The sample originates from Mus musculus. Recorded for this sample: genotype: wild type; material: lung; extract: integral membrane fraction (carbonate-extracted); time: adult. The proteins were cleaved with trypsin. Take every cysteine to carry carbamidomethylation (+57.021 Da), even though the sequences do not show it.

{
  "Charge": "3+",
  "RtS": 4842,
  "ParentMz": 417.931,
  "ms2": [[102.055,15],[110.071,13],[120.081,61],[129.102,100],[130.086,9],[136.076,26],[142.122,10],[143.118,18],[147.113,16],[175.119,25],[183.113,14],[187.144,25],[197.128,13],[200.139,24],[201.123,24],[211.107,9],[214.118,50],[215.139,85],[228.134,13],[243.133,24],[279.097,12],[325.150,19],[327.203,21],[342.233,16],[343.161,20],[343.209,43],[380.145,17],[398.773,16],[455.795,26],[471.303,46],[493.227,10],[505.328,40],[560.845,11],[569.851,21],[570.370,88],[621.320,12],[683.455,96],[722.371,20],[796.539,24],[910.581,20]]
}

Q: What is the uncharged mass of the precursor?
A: 1250.771 Da; that is (m/z − 1.00728) times 3.

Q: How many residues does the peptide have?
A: 11 residues.

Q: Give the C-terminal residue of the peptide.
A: R (arginine).

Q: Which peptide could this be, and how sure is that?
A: LQ(+0.98)VNILVKPAR
Reliability: 0.99
Alternatives: nothing close

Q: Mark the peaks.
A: y1 = 175.119, y3 = 343.209, y4 = 471.303, y5 = 570.370, y6 = 683.455, y6(2+) = 342.233, y7 = 796.539, y7(2+) = 398.773, y8 = 910.581, y8(2+) = 455.795, y9(2+) = 505.328, y10(2+) = 569.851, b2 = 243.133, a2 = 215.139, NI-CO internal = 200.139, VN internal = 214.118, NI internal = 228.134, VNI internal = 327.203, Q(+0.98)VN internal = 343.161

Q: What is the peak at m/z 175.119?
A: Peak m/z 175.119 -> y1: the last residue (R), charge 1+.

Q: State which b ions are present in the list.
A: b2.

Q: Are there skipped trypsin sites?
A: The peptide contains none.